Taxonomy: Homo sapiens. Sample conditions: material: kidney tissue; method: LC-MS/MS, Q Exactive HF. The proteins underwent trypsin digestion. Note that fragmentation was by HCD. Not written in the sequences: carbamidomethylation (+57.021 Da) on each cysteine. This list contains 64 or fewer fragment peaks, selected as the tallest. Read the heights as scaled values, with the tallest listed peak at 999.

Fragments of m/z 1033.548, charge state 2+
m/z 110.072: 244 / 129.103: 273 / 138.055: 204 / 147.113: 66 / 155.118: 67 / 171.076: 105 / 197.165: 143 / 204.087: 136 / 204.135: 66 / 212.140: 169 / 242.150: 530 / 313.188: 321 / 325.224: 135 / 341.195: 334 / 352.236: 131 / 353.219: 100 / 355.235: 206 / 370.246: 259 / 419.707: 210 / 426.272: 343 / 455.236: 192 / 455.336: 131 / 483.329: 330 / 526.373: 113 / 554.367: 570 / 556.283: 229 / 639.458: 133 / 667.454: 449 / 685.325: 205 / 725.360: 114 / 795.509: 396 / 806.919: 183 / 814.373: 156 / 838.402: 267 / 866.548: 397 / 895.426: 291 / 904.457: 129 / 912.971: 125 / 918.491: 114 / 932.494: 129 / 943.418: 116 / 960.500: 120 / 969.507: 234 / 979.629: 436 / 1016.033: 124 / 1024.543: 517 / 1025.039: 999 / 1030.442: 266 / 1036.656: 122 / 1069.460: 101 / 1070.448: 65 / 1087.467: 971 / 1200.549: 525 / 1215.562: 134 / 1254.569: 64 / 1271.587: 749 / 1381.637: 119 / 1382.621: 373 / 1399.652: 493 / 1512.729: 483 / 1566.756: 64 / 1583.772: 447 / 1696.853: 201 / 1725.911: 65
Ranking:
  KLQLALQALGSEEETNHGK | high
Modified residues: none; Chemical formula: C88H148N26O31; Bonds covered: 18 of 18; Protein's organism: Homo sapiens; Stretches of unproven order: none
Interpreted peaks: 110.07 = Imm-H, 129.10 = y1-H2O, 147.11 = y1, 204.14 = y2, 242.15 = int(LQ), 313.19 = int(QLA), 341.20 = y3, 352.24 = b3-H2O, 353.22 = b3-NH3, 355.24 = int(LQL), 370.25 = b3, 426.27 = int(LQLA), 455.24 = y4, 455.34 = a4, 483.33 = b4, 526.37 = a5, 554.37 = b5, 556.28 = y5, 639.46 = a6, 667.45 = b6, 685.33 = y6, 795.51 = b7, 814.37 = y7, 866.55 = b8, 904.46 = y17-NH3++, 912.97 = y17++, 943.42 = y8, 960.50 = b18++, 969.51 = y18++, 979.63 = b9, 1024.54 = precursor-H2O++, 1025.04 = precursor-NH3++, 1030.44 = y9, 1036.66 = b10, 1069.46 = y10-H2O, 1070.45 = y10-NH3, 1087.47 = y10, 1200.55 = y11, 1254.57 = y12-NH3, 1271.59 = y12, 1381.64 = y13-H2O, 1382.62 = y13-NH3, 1399.65 = y13, 1512.73 = y14, 1566.76 = y15-NH3, 1583.77 = y15, 1696.85 = y16, 1725.91 = b16